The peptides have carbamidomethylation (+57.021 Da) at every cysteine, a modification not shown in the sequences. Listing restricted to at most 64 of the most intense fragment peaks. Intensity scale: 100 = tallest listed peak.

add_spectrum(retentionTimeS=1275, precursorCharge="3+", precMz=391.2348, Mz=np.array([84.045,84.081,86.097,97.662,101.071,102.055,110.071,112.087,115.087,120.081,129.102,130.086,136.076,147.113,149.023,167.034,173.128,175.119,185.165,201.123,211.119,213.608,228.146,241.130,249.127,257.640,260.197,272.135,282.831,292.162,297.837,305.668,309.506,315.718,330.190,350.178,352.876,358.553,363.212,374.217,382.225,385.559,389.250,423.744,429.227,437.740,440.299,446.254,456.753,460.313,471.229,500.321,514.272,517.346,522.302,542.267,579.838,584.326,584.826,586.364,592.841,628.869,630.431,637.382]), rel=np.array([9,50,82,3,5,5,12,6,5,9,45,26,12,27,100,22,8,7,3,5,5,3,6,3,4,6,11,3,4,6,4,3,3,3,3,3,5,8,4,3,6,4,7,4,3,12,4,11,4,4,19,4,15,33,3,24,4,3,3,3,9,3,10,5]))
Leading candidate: ARENALTRIK (near certain)
Molecular formula: C49H90N18O15
Theoretical neutral mass: 1170.6833 Da
Error: -0.6 ppm
Measured neutral mass: 1170.683 Da
Marked peaks: y1 at 147.113, y2 at 260.197, y4 at 517.346, y5 at 630.431, y5^2 at 315.718, b2 at 228.146, b4 at 471.229, b5 at 542.267, b8^2 at 456.753, y1-18 at 129.102, y1-17 at 130.086, y4-17 at 500.321, b2-17 at 211.119, a5 at 514.272, precursor-17^3 at 385.559, E-18 immonium at 84.045, K-17 immonium at 84.081, L/I immonium at 86.097, E immonium at 102.055, R-17 immonium at 112.087

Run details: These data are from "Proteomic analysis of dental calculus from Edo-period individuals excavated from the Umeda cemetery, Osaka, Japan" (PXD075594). Sample conditions: organism: Homo sapiens; material: dental calculus (archaeological). The protease here was trypsin. Instrument used: Q Exactive Plus. Fragmentation used: HCD.